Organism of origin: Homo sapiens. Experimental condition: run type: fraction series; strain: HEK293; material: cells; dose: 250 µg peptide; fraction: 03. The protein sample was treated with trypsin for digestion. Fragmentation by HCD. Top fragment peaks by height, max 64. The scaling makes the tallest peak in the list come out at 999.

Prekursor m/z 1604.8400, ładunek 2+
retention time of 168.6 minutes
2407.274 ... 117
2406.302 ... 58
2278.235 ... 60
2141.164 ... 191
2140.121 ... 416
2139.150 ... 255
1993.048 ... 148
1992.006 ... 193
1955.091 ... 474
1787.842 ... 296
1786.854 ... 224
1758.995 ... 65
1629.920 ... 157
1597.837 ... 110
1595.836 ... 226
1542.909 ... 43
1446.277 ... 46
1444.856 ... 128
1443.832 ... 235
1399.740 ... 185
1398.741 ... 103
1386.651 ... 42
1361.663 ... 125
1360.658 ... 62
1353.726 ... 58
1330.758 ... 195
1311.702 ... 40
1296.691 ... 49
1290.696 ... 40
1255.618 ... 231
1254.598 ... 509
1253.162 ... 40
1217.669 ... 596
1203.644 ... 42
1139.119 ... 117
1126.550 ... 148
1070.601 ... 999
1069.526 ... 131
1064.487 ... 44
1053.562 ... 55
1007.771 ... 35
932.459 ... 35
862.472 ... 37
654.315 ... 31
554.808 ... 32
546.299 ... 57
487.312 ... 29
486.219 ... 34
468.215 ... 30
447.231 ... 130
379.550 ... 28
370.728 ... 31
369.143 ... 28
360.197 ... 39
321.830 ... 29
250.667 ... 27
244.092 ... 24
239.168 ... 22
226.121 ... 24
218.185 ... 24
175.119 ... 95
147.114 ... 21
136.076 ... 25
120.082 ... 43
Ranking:
1. TSESVLSVEHGQPVESVLLFPSGGLLVSAGGR, firm
Elemental formula: C141H230N38O47
Error: -3.8 ppm
Intensity explained: 59%
Backbone bonds with an ion: 19 of 31
Observed mass: 3207.665 Da
Order not shown by the fragments: T1-E3, S4-L6, P13-V14, P21-L26, A29-G31
Assignments: y12 = 1070.601, y13 = 1217.669, b12 = 1254.598, y20 = 1955.091, y15 = 1443.832, precursor-H2O^2+ = 1595.836, y14 = 1330.758, b19 = 1992.006, y17 = 1629.920, b11 = 1126.550, b10 = 1069.526, y5 = 447.231, y23^2+ = 1139.119, y1 = 175.119, y18 = 1758.995, y24 = 2406.302, y6 = 546.299, y12-NH3 = 1053.562, y26^2+ = 1296.691, y29^2+ = 1446.277, immonium F = 120.082, y16 = 1542.909, y24^2+ = 1203.644, y25^2+ = 1253.162, y4 = 360.197, b9 = 932.459, b5-H2O = 486.219, QP internal = 226.121